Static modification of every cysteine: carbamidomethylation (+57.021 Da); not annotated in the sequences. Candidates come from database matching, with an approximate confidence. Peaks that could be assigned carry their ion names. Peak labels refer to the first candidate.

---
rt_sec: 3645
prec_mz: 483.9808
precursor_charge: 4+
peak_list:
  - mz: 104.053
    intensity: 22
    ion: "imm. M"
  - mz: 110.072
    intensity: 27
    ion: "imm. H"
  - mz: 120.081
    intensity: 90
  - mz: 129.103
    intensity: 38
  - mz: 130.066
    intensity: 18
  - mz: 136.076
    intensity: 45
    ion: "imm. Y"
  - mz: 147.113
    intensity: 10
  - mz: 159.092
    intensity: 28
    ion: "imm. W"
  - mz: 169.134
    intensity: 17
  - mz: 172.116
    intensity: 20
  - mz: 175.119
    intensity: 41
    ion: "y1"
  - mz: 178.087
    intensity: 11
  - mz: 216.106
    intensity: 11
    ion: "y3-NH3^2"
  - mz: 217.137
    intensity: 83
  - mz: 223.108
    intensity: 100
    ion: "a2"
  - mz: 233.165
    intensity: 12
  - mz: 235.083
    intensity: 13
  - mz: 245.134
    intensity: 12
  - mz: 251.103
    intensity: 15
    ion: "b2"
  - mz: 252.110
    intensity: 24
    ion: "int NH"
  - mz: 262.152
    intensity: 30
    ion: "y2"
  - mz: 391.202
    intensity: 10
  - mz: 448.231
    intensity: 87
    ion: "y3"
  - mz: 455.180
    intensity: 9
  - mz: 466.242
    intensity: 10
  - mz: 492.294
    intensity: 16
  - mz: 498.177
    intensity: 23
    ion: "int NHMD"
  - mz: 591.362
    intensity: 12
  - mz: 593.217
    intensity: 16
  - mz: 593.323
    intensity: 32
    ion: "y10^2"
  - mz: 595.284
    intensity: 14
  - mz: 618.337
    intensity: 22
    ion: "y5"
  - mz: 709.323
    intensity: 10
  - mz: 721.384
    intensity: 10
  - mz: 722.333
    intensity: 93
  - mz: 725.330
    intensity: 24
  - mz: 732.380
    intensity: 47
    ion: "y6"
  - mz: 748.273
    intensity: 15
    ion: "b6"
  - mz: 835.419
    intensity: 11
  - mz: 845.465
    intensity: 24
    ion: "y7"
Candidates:
1. SYNHMDPDKLNGLWSR, 99%
Molecular formula: C84H125N25O26S
Calculated mass: 1931.8948 Da
Intensity explained: 51%
Source protein: Torsin-1A-interacting protein 1 (TOR1AIP1, Q5JTV8)
Organism: Homo sapiens
Neutral mass: 1931.894 Da

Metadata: The sample was taken from Homo sapiens. Acquired with HCD fragmentation.